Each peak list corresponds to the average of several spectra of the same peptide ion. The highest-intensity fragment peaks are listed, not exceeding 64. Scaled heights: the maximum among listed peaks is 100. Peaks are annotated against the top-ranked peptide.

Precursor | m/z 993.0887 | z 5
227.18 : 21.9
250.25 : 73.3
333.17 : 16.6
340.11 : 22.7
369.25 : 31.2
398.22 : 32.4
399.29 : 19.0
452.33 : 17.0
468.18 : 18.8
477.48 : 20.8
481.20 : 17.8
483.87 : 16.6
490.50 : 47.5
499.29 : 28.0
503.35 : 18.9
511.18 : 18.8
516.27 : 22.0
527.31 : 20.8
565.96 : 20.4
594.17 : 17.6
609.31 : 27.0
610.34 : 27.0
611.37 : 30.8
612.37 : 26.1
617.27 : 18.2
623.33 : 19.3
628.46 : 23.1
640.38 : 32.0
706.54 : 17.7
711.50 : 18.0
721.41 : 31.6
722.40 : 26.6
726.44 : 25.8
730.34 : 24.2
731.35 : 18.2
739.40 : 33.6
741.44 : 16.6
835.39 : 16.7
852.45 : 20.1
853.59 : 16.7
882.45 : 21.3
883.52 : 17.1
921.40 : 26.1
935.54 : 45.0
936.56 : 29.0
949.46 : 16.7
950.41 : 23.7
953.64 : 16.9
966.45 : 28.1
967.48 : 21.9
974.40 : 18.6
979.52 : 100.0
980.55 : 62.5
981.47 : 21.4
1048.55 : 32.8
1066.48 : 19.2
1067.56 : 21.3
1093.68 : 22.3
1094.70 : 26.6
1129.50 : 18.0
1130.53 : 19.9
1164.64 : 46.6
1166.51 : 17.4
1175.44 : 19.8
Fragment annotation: y9 (979.52), y9 13C (980.55), y9++ (490.50), y11 (1164.64), b9-H2O or y17++ (935.54), b7 (739.40), b10-H2O (1048.55), b4 (398.22), b6 (640.38), b7-H2O (721.41), y5 (611.37), y6 (726.44), y10 or y20++ (1093.68), y8 (882.45), b8 (852.45), b6-NH3 (623.33), b9 (953.64), y15++ or b8-NH3 (835.39)
Candidates, best first:
#1 LVGQNQVITIPEGNTQPLEYFAAEYQMGLSNMMEANPGVDTFL[+6.0201]PK, probability 90%
PTMs: a heavy SILAC label on L43 | Monoisotopic mass: 4960.4069 Da | Explained intensity: 38% | Source protein: Probable L,D-transpeptidase YbiS (ybiS, P0AAX8) | Position in protein: 36-80 | Taxon: Escherichia coli

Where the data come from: Sample organism: Escherichia coli. Fragmentation | HCD. Fragment tolerance: 0.5 m/z.